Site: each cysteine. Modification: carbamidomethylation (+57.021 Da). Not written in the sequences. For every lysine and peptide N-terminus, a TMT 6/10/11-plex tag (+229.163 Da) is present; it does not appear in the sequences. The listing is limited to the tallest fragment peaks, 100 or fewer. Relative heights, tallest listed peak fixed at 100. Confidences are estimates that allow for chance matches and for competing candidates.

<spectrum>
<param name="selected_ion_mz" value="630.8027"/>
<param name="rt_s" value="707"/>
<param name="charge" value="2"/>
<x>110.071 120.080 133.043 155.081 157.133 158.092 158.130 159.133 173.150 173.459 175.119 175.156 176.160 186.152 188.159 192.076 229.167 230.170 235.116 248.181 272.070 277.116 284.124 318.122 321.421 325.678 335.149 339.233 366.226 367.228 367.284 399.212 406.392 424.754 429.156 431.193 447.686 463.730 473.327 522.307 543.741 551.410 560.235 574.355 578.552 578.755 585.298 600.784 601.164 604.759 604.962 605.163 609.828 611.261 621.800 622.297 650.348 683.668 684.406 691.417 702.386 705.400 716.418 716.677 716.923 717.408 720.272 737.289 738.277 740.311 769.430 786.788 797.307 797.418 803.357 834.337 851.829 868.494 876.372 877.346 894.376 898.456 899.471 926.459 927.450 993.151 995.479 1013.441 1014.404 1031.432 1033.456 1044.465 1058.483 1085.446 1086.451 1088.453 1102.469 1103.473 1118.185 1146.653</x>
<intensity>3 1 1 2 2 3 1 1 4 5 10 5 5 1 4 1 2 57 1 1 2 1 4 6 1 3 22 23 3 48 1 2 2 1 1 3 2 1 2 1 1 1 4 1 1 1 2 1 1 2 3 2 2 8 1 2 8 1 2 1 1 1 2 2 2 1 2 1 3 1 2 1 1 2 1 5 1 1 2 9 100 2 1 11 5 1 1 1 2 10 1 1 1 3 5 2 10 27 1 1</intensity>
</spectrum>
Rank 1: HPGEFECR (high, 95%)
Modifications: only the fixed ones
Calculated mass: 1259.5920 Da
Mass error: -0.9 ppm
Explained intensity: 66%
Backbone bonds with an ion: 6 of 7
Measured neutral mass: 1259.591 Da
Residues whose order the peaks leave open: P2-G3
Peak identities: 175.119 -> y1; 335.149 -> y2; 611.261 -> y4; 740.311 -> y5; 894.376 -> y7; 447.686 -> y7^2; 367.228 -> b1; 650.348 -> b4; 325.678 -> b4^2; 797.418 -> b5; 399.212 -> b5^2; 926.459 -> b6; 463.730 -> b6^2; 543.741 -> b7^2; 158.092 -> y1-NH3; 318.122 -> y2-NH3; 876.372 -> y7-H2O; 877.346 -> y7-NH3; 339.233 -> a1; 898.456 -> a6; 621.800 -> parent-H2O^2; 622.297 -> parent-NH3^2; 155.081 -> internal-PG; 277.116 -> internal-EF; 284.124 -> internal-PGE; 431.193 -> internal-PGEF; 560.235 -> internal-PGEFE; 110.071 -> imm. H; 120.080 -> imm. F; 133.043 -> imm. C(cam); 230.170 -> cleaved tag

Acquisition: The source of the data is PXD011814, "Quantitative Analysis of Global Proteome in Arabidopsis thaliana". Derived from Arabidopsis thaliana. Protein digestion was performed with trypsin. Mass spectrometer Q Exactive, fragmentation HCD.